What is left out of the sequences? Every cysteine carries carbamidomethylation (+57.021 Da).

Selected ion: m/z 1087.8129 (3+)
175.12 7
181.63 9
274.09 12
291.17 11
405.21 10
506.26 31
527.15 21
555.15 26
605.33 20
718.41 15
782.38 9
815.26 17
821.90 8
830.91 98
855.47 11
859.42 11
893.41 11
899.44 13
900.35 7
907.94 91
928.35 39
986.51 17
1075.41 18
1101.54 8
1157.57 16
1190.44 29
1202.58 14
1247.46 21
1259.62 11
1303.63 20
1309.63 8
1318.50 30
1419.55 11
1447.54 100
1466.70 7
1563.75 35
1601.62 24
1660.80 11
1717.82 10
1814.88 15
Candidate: CCN[-17.0265]HPYLFDGAEPGPPYTTDMHLVTNSGK
Assignment confidence: more likely than not, 75%
Not ruled out: something unlisted, less likely, 25%
Annotation: 291.17 y3 | 405.21 y4 | 506.26 y5 | 527.15 a4 | 555.15 b4 | 605.33 y6 | 718.41 y7 | 782.38 y14^2 | 815.26 b6 | 821.90 y15-H2O^2 | 830.91 y15^2 | 855.47 y8 | 859.42 y16^2 | 899.44 y17-NH3^2 | 900.35 a7 | 907.94 y17^2 | 928.35 b7 | 986.51 y9 | 1075.41 b8 | 1101.54 y10 | 1190.44 b9 | 1202.58 y11 | 1247.46 b10 | 1303.63 y12 | 1318.50 b11 | 1419.55 a12 | 1447.54 b12 | 1466.70 y13 | 1563.75 y14 | 1601.62 b14 | 1660.80 y15 | 1717.82 y16 | 1814.88 y17

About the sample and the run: Sample origin: Cricetulus griseus. The sample: strain: CHO-K1GS (non-antibody producing); material: cell pellet; medium: CD FortiCHO with 4 mM L-glutamine; treatment: cycloheximide before harvest; dose: 100 µg/ml for 5 min; time: 96 h (exponential phase). Digestion enzyme: trypsin. Data were collected with HCD fragmentation on Orbitrap Eclipse.